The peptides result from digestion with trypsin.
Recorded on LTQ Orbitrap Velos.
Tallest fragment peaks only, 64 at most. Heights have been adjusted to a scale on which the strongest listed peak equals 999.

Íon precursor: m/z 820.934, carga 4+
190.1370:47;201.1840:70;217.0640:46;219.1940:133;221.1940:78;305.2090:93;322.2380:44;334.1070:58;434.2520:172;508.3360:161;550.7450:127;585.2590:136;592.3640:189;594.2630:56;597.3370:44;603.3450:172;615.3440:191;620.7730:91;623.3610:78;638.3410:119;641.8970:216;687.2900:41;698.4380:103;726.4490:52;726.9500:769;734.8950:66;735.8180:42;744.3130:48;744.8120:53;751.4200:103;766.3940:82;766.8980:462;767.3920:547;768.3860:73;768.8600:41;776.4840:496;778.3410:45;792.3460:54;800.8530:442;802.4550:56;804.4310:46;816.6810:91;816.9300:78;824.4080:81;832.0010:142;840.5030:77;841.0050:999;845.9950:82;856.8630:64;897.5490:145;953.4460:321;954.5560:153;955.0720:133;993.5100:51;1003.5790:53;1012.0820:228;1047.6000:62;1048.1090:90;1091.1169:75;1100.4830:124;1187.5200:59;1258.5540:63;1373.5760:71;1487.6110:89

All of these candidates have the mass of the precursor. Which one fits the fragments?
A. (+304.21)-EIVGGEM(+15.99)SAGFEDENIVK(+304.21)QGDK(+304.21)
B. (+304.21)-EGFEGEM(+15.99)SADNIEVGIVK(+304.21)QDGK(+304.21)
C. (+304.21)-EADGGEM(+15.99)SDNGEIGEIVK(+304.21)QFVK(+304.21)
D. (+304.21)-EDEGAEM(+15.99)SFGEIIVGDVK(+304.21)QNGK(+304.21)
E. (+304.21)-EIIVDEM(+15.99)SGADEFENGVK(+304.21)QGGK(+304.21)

Choose B, (+304.21)-EGFEGEM(+15.99)SADNIEVGIVK(+304.21)QDGK(+304.21).

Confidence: 99%
Peak assignments: 305.2090 = cleaved tag, 334.1070 = GEM(+15.99) internal, 434.2520 = b1, 508.3360 = y2, 592.3640 = y5 2+, 623.3610 = y3, 638.3410 = b3, 641.8970 = y6 2+, 698.4380 = y7 2+, 726.9500 = y8 2+, 751.4200 = y4, 767.3920 = b4, 776.4840 = y9 2+, 816.6810 = precursor-NH3 4+, 816.9300 = precursor-NH3 4+ 13C, 824.4080 = b5, 832.0010 = y10-H2O 2+, 841.0050 = y10 2+, 897.5490 = y11 2+, 953.4460 = b6, 954.5560 = y12 2+, 1003.5790 = y13-NH3 2+, 1012.0820 = y13 2+, 1047.6000 = y14 2+, 1048.1090 = y14 2+ 13C, 1091.1169 = y15 2+, 1100.4830 = b7, 1187.5200 = b8, 1258.5540 = b9, 1373.5760 = b10, 1487.6110 = b11